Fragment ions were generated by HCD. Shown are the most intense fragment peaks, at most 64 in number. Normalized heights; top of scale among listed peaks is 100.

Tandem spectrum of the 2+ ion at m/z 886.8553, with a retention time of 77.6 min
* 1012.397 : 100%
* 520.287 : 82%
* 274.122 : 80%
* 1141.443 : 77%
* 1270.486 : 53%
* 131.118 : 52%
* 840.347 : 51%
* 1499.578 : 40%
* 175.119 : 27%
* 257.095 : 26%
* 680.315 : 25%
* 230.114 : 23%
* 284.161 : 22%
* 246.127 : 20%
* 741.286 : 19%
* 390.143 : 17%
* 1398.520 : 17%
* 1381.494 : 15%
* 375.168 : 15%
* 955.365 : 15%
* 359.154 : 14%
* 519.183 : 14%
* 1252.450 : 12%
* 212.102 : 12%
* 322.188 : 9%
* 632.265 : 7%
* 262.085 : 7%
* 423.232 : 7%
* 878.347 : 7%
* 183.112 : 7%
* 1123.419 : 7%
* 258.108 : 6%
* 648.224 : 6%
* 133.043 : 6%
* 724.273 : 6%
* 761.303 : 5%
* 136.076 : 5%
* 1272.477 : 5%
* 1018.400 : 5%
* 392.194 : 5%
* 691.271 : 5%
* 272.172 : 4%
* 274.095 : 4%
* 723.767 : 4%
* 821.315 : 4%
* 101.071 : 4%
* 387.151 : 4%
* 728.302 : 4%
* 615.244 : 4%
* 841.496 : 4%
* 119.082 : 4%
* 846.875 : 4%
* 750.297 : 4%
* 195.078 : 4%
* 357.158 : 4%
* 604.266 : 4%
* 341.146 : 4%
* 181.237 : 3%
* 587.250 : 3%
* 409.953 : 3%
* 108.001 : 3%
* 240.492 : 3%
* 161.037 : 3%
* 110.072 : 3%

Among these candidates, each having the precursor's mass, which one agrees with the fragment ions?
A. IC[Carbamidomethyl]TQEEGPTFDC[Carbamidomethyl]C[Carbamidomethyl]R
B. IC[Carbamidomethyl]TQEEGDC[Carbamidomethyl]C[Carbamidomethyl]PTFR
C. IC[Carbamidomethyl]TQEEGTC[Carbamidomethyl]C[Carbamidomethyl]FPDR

Answer B: IC[Carbamidomethyl]TQEEGDC[Carbamidomethyl]C[Carbamidomethyl]PTFR. Matched b and y ions per candidate: 12 for A, 17 for B and 12 for C.

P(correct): 0.99
Identified fragments: 1012.397 y8, 520.287 y4, 274.122 b2, 1141.443 y9, 1270.486 y10, 840.347 y6, 1499.578 y12, 175.119 y1, 680.315 y5, 230.114 int TQ, 246.127 a2, 741.286 y12-H2O^2, 390.143 int C[Carbamidomethyl]TQ, 1398.520 y11, 1381.494 y11-NH3, 375.168 b3, 955.365 y7, 359.154 int TQE, 519.183 int C[Carbamidomethyl]TQE, 1252.450 y10-H2O, 212.102 int TQ-H2O, 322.188 y2, 632.265 b5, 262.085 int C[Carbamidomethyl]T, 423.232 y3, 878.347 p-NH3^2, 1123.419 y9-H2O, 258.108 int QE, 133.043 imm(C(cam)), 761.303 b6, 691.271 y11-NH3^2, 821.315 y13-H2O^2, 101.071 imm(Q), 387.151 int QEE, 615.244 b5-NH3, 750.297 y12^2, 357.158 b3-H2O, 341.146 int TQE-H2O